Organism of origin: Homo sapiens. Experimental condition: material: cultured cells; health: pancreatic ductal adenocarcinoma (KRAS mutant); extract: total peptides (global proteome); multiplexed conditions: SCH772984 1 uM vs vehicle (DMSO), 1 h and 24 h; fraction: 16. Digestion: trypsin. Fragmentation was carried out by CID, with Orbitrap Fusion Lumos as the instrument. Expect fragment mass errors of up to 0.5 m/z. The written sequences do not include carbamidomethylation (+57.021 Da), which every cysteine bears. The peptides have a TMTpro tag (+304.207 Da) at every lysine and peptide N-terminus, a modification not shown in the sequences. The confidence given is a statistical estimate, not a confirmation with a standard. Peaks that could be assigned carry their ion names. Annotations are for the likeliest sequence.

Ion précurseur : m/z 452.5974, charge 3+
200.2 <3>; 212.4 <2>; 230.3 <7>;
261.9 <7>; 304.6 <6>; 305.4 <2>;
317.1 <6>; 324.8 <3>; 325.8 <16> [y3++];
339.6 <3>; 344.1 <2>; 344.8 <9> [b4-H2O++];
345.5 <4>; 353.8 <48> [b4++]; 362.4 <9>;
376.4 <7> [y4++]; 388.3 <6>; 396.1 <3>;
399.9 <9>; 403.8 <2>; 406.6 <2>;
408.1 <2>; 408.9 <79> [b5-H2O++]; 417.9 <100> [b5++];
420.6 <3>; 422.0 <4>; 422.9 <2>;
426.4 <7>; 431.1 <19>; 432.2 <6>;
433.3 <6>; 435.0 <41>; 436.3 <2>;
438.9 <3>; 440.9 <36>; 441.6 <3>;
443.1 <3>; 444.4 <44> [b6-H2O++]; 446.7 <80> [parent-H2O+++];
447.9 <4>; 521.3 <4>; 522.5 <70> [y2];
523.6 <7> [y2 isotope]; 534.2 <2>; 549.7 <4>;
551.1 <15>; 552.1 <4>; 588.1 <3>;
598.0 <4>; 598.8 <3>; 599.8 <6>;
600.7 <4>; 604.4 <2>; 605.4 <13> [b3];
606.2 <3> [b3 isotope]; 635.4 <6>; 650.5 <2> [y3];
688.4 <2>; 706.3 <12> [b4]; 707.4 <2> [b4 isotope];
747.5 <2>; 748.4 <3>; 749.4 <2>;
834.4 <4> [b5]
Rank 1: QGDTQAK, probability 0.85; or anything else, probability 0.15
Mods: only the fixed ones
Formula: C45[13C]14H100N12[15N]4O19
Mass error: +0.1 ppm
Backbone bonds with an ion: 3 of 6
Protein: Hepatocyte growth factor-regulated tyrosine kinase substrate (HGS, O14964)
Taxon: Homo sapiens
Observed mass: 1354.770 Da
Order not fixed by the main ion series: Q1-D3, A6-K7